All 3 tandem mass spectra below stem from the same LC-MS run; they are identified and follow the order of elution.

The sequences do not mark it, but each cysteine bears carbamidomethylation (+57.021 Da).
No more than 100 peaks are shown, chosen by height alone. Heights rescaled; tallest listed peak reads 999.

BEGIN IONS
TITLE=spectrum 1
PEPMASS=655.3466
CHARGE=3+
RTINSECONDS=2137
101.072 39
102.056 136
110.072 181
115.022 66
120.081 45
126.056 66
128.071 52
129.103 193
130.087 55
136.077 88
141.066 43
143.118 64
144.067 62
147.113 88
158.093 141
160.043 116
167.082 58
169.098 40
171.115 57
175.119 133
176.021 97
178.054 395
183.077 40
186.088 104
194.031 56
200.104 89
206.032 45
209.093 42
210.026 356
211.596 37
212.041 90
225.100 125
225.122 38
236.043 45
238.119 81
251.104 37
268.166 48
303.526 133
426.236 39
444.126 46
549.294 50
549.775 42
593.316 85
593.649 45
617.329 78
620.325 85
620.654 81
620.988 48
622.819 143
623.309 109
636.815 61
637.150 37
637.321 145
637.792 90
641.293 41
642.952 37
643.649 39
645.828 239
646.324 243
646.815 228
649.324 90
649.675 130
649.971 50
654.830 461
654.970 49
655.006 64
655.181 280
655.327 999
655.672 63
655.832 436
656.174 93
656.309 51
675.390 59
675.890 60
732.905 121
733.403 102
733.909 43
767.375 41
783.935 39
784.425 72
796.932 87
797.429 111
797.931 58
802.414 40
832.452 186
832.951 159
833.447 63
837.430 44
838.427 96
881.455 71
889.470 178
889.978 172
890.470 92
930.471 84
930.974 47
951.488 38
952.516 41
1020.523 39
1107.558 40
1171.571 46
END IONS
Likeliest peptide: NANAQDAHEAIRPTSVLR at M+1
Estimated confidence: 0.90
Lower-ranked matches: none found
Formula: C81H135N29O28
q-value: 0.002
Marked peaks: 175.119 y1; 675.390 y12 2+; 732.905 y13 2+; 796.932 y14 2+; 832.452 y15 2+; 889.470 y16 2+; 593.316 y16 3+; 186.088 b2; 646.324 b12 2+; 838.427 b16 2+; 637.792 b12-NH3 2+; 158.093 a2; 649.324 precursor-NH3 3+; 655.006 precursor 3+; 101.072 immonium Q; 102.056 immonium E; 110.072 immonium H; 593.649 y16 3+ isotope; 675.890 y12 2+ isotope; 733.403 y13 2+ isotope; 733.909 y13 2+ 2nd isotope; 797.429 y14 2+ isotope; 797.931 y14 2+ 2nd isotope; 832.951 y15 2+ isotope; 833.447 y15 2+ 2nd isotope; 889.978 y16 2+ isotope

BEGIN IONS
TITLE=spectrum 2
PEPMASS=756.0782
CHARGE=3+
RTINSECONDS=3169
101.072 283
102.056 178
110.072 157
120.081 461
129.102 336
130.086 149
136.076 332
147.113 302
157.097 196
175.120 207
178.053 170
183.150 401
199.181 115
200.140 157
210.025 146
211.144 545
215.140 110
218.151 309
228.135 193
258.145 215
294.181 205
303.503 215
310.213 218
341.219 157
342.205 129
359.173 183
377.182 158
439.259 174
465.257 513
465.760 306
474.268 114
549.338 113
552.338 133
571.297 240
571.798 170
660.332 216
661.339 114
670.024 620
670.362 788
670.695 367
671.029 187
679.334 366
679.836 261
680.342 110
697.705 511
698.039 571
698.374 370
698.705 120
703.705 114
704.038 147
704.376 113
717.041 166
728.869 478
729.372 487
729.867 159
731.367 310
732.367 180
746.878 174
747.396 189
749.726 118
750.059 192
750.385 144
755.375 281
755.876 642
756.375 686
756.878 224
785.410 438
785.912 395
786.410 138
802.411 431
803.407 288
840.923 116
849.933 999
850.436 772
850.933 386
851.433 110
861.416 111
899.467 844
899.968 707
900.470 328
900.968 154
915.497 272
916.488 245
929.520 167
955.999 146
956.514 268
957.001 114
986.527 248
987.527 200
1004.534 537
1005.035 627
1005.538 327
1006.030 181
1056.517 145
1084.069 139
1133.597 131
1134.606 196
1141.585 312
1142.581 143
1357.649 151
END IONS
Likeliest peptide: VGTPLVEIVSEPDIRSPEEAK at M+1
Estimated confidence: 0.99
Lower-ranked matches: none found
Formula: C99H165N25O35
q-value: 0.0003
Marked peaks: 147.113 y1; 218.151 y2; 465.257 y8 2+; 1141.585 y10; 571.297 y10 2+; 679.334 y12 2+; 728.869 y13 2+; 785.410 y14 2+; 849.933 y15 2+; 899.467 y16 2+; 1004.534 y18 2+; 670.024 y18 3+; 703.705 y19 3+; 157.097 b2; 258.145 b3; 130.086 y1-NH3; 200.140 y2-H2O; 840.923 y15-H2O 2+; 549.338 b6-H2O; 129.102 a2; 750.059 precursor-NH3 3+; 310.213 int PLV; 342.205 int LVE; 439.259 int PLVE; 552.338 int PLVEI; 102.056 immonium E; 465.760 y8 2+ isotope; 571.798 y10 2+ isotope; 670.362 y18 3+ isotope; 670.695 y18 3+ 2nd isotope; 671.029 y18 3+ 3rd isotope; 679.836 y12 2+ isotope; 680.342 y12 2+ 2nd isotope; 704.038 y19 3+ isotope; 704.376 y19 3+ 2nd isotope; 729.372 y13 2+ isotope; 729.867 y13 2+ 2nd isotope; 785.912 y14 2+ isotope; 786.410 y14 2+ 2nd isotope; 850.436 y15 2+ isotope; 850.933 y15 2+ 2nd isotope; 851.433 y15 2+ 3rd isotope; 899.968 y16 2+ isotope; 900.470 y16 2+ 2nd isotope; 900.968 y16 2+ 3rd isotope; 1005.035 y18 2+ isotope; 1005.538 y18 2+ 2nd isotope; 1142.581 y10 isotope

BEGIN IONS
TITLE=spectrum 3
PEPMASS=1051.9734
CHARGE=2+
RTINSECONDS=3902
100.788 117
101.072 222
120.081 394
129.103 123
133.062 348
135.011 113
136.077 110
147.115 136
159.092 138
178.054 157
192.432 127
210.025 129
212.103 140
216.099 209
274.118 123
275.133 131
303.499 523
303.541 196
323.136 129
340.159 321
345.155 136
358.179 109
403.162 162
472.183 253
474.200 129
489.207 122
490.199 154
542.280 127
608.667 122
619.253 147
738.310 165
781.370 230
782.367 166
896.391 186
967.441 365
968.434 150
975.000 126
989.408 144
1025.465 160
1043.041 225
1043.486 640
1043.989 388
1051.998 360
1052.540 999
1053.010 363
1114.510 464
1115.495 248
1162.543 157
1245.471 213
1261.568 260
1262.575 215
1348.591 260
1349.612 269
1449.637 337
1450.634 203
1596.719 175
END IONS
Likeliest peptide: QSFGSFTSFFADSW(+31.99)SELK
Estimated confidence: 0.85
Lower-ranked matches: none found
Formula: C97H131N21O32
Error: +2.5 ppm
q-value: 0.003
Marked peaks: 147.115 y1; 781.370 y6; 896.391 y7; 967.441 y8; 1114.510 y9; 1261.568 y10; 1348.591 y11; 1449.637 y12; 1596.719 y13; 216.099 b2; 129.103 y1-H2O; 345.155 b3-H2O; 403.162 b4-NH3; 489.207 b5-H2O; 490.199 b5-NH3; 738.310 b7-NH3; 101.072 a1; 120.081 immonium F; 159.092 immonium W; 782.367 y6 isotope; 1262.575 y10 isotope; 1450.634 y12 isotope

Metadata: Species: Cohnella sp. Sample details: strain: 56 VKM B-36720; genome: JAZDQE000000000; material: culture supernatant (secretome); extract: in-gel tryptic digest. The sample was digested using trypsin. How were the spectra acquired? On Q Exactive HF, using HCD.